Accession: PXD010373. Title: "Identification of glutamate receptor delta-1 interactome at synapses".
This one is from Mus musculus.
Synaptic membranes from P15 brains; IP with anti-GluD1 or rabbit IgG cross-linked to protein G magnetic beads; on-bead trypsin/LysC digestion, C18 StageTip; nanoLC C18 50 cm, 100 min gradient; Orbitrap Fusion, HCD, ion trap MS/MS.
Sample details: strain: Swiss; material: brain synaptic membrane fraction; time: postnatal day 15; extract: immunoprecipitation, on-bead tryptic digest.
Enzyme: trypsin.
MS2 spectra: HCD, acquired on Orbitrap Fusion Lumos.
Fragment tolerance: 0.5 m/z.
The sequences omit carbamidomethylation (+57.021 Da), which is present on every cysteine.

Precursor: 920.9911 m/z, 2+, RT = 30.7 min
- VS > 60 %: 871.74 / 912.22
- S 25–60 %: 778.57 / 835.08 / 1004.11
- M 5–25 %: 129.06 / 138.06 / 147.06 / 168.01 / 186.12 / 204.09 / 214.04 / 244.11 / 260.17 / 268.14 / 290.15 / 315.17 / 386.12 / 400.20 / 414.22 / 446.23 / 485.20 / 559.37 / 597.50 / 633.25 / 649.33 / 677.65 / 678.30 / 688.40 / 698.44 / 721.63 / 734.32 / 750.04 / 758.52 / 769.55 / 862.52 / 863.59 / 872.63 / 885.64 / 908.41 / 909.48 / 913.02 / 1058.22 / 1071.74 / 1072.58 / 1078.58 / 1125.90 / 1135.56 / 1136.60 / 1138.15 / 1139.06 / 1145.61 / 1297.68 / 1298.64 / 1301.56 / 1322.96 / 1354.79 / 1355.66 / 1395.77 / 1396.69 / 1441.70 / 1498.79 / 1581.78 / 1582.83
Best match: ATLNSGPGAQQKEIGELK - almost certain, 99%
Chemical formula: C78H133N23O28
Precursor error: -0.8 ppm
Explained intensity: 47%
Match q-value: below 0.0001
Identified fragments: prec-H2O²⁺ (912.22), y16²⁺ (835.08), y15²⁺ (778.57), y4 (446.23), y14²⁺ (721.63), y2 (260.17), y12 (1297.68), y12+i (1298.64), y13 (1354.79), y12²⁺ (649.33), b12-H2O (1135.56), y5 (559.37), y1 (147.06), y17²⁺ (885.64), y6 (688.40), b12-H2O+i (1136.60), y14 (1441.70), b8 or b14²⁺ (698.44), b16+i (1582.83), b16 (1581.78), b14 (1395.77), y15-H2O²⁺ or b9 (769.55), y13²⁺ (678.30), y13+i (1355.66), b4 (400.20), y1-H2O (129.06), b3-H2O (268.14), b14+i (1396.69)